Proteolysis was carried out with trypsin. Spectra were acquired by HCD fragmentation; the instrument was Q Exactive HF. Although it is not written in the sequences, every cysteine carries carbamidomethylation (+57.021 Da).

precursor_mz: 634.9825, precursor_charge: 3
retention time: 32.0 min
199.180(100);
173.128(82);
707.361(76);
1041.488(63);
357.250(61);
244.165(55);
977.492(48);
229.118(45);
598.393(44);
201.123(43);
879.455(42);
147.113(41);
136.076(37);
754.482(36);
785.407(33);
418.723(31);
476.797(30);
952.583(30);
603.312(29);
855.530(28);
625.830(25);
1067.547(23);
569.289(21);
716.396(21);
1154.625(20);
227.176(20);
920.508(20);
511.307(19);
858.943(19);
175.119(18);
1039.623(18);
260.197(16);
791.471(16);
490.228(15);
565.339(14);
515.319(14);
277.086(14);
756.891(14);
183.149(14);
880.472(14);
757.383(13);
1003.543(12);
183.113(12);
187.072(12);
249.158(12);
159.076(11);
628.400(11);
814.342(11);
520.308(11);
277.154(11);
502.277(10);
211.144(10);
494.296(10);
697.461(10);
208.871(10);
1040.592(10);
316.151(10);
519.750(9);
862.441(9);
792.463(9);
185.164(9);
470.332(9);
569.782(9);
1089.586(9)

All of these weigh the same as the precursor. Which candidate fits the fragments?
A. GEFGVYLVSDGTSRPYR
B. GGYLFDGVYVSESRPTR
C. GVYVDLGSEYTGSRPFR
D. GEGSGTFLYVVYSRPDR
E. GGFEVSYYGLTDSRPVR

Choice A, GEFGVYLVSDGTSRPYR. Matched ions (b and y): 11 for A, 3 for B, 1 for C, 3 for D and 4 for E.

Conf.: confident, 99%
Peak labels: 136.076 imm Y; 159.076 a(2); 175.119 y(1); 187.072 b(2); 418.723 y(7)++; 490.228 b(5); 519.750 y(9)++; 569.289 y(10)++; 625.830 y(11)++; 707.361 y(12)++; 756.891 y(13)++; 785.407 y(14)++; 858.943 y(15)++
Likely co-fragmented peptide: LDSPTGVGALPLK, 2+, precursor 634.37. Ions: 147.113 y(1); 229.118 b(2); 260.197 y(2); 316.151 b(3); 357.250 y(3); 470.332 y(4); 598.393 y(6); 697.461 y(7); 754.482 y(8); 855.530 y(9); 952.583 y(10); 1039.623 y(11)